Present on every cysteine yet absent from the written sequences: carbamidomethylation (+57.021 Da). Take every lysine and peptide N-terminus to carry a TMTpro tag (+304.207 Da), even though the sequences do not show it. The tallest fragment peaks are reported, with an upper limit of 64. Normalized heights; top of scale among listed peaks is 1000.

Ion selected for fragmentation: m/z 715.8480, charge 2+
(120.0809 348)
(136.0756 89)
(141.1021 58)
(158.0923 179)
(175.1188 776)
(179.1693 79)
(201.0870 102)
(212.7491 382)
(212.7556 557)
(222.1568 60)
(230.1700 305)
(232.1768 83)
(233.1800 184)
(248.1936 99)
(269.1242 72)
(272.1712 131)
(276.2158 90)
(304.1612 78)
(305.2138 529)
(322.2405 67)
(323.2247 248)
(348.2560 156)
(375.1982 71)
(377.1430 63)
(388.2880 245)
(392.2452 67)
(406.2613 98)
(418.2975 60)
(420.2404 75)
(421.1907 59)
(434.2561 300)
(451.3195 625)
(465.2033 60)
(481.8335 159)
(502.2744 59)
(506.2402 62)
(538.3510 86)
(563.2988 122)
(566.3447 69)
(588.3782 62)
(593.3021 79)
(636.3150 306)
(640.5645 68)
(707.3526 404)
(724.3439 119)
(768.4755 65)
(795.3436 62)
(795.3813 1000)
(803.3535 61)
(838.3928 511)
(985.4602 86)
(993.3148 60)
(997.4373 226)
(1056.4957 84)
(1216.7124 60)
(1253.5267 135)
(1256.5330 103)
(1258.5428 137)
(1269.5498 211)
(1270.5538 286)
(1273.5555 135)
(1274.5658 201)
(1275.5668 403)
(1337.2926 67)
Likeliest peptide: ESDAMFAAER
Confidence: 99%
PTMs: only the fixed ones | Molecular formula: C54[13C]7H96N14[15N]2O21S | Monoisotopic mass: 1429.6832 Da | Precursor error: -1.2 ppm | Protein match: Hepatocyte growth factor-regulated tyrosine kinase substrate (Hgs, Q9JJ50) | Measured neutral mass: 1429.681 Da | Residues the ladder does not order: S2-D3
Ion assignments: 120.0809 = imm F, 158.0923 = y1-NH3, 175.1188 = y1, 304.1612 = y2, 305.2138 = intact tag, 375.1982 = y3, 406.2613 = a1, 421.1907 = internal-AMFA, 434.2561 = b1, 593.3021 = y5, 636.3150 = b3, 707.3526 = b4, 724.3439 = y6, 795.3813 = y7, 838.3928 = b5, 985.4602 = b6, 997.4373 = y9, 1056.4957 = b7

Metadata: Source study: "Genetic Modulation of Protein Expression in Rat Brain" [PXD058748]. Sample organism: Rattus norvegicus. Sample conditions: material: whole brain. Digest: trypsin. Which instrument and fragmentation? Orbitrap Fusion and HCD.